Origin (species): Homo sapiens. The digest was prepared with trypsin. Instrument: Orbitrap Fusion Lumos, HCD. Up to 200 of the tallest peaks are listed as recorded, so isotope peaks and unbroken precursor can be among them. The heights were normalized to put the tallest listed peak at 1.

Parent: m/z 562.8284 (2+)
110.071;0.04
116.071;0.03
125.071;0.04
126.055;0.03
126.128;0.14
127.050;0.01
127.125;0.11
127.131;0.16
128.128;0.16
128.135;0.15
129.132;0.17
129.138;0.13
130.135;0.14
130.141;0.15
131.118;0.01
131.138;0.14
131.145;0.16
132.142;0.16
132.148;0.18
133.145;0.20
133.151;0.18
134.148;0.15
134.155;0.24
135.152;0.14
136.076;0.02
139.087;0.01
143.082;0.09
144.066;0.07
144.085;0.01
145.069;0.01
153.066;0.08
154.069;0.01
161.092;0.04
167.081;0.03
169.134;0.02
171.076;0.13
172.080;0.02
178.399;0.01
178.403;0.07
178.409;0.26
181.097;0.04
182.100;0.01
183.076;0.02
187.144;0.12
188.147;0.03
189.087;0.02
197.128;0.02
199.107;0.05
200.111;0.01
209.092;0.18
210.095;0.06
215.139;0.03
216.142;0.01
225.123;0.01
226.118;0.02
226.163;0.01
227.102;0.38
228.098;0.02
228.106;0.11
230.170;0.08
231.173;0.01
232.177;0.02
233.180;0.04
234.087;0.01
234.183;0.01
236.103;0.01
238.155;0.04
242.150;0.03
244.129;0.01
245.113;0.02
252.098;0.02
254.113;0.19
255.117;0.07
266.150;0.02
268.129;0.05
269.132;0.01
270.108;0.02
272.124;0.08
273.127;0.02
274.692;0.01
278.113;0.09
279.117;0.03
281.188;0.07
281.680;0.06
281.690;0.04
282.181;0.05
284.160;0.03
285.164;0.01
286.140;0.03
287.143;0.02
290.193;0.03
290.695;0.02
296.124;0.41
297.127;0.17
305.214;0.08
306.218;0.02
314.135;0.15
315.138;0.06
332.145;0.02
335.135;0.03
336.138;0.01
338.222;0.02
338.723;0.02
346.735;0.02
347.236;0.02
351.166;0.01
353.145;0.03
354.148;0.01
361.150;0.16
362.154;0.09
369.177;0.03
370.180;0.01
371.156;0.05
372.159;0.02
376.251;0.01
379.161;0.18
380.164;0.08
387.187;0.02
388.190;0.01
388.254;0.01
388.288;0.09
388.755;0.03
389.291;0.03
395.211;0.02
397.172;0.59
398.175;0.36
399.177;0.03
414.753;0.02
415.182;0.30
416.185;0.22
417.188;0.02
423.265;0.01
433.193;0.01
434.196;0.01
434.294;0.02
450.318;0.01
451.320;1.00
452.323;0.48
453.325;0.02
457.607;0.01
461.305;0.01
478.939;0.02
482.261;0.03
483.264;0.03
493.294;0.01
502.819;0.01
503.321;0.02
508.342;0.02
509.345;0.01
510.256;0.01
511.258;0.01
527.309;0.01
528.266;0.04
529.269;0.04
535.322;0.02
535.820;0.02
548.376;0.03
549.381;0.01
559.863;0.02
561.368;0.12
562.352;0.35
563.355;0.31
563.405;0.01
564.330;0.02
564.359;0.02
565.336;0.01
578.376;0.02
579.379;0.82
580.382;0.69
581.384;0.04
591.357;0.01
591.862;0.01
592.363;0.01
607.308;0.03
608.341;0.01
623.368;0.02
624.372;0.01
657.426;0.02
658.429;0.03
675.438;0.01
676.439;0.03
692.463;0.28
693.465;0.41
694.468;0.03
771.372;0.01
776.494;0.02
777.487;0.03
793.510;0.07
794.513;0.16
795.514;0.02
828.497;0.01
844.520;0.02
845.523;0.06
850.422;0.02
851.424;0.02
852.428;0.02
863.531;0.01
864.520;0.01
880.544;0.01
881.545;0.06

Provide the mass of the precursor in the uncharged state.
The neutral mass is 1123.642 Da, from (m/z − 1.00728) × 2.

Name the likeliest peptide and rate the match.
[+42.0106]-TTSTLQK[+304.2071]
Confidence: very strong, 99%

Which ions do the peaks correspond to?
y1 (451.320); y2 (579.379); y1 isotope (452.323); b2-H2O (227.102); b4-H2O (415.182); y3 (692.463); reporter (134.155); reporter (133.145); reporter (132.148); reporter (133.151); reporter (129.132); reporter (131.145); reporter (127.131); reporter (132.142); reporter (128.128); reporter (134.148); reporter (130.141); reporter (128.135); b3-H2O (314.135); reporter (131.138); reporter (135.152); reporter (126.128); reporter (130.135); reporter (129.138); y2-H2O (561.368); reporter (127.125); b2-H2O isotope (228.106); intact tag (305.214); b1 (144.066); y4 (793.510); b3-H2O isotope (315.138); b5-H2O (528.266); a1 (116.071); y1 2nd isotope (453.325); b3 (332.145); b2 (245.113); intact tag isotope (306.218); y1-NH3 (434.294); y3-NH3 (675.438); y4-H2O²⁺ (388.254); y5 (880.544); b1 isotope (145.069); b4 (433.193)

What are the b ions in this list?
b1, b2, b3 and b4.

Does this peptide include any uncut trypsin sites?
Zero missed sites.